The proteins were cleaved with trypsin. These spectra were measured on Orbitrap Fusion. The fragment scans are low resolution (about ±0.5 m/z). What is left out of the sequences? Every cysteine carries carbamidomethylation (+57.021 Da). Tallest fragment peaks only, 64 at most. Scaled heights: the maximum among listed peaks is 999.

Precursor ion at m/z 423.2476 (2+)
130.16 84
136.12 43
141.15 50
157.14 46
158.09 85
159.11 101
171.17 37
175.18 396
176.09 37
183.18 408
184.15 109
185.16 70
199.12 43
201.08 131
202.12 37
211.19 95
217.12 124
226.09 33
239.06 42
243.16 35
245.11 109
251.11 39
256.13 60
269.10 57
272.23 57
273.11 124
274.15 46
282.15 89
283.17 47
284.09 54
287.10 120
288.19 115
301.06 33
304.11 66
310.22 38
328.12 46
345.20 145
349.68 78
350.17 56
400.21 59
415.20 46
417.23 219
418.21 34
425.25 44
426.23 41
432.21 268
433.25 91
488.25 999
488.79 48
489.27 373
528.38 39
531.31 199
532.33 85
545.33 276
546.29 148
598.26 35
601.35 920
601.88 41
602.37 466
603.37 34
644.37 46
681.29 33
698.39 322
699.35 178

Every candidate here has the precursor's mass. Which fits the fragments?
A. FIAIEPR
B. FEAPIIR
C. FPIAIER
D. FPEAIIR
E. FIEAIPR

It is C, FPIAIER.

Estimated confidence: confident
Annotated peaks:
157.14 y1-H2O
158.09 y1-NH3
175.18 y1
217.12 a2
245.11 b2
287.10 y2-NH3
304.11 y2
400.21 y3-NH3
417.23 y3
418.21 y3 isotope
488.25 y4
601.35 y5
698.39 y6
699.35 y6 isotope